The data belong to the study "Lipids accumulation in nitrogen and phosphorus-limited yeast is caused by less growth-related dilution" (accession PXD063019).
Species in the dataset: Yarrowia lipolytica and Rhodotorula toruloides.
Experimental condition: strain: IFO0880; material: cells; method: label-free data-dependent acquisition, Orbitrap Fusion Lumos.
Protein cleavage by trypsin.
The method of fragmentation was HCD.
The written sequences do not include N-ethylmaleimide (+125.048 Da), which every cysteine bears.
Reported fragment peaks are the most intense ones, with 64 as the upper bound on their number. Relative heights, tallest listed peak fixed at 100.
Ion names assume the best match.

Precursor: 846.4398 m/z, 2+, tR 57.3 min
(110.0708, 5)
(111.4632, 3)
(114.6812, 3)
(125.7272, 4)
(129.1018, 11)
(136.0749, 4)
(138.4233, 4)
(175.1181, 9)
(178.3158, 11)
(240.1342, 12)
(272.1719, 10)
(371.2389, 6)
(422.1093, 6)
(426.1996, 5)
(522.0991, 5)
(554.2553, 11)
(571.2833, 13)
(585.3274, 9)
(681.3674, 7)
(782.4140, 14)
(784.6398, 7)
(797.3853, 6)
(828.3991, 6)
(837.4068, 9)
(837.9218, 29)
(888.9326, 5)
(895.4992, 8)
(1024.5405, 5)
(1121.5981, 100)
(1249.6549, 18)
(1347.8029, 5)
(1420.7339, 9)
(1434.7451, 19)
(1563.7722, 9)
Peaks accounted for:
136.0749 imm(Y)
175.1181 y1
240.1342 b2-18
272.1719 y2
371.2389 y3
426.1996 b4-17
554.2553 b5-17
571.2833 b5
681.3674 y5
782.4140 y6
797.3853 b7
837.9218 precursor-17^2+
895.4992 y7
1024.5405 y8
1121.5981 y9
1249.6549 y10
1434.7451 y12
1563.7722 y13
Assignment: KEGQQPELTYFVPR
Assignment confidence: 99%
PTMs: none; Calculated mass: 1690.8679 Da; Mass error: -1.7 ppm; Bonds covered: 11 of 13; Organism: Rhodotorula toruloides; Order taken from the database: G3-Q4, Y10-F11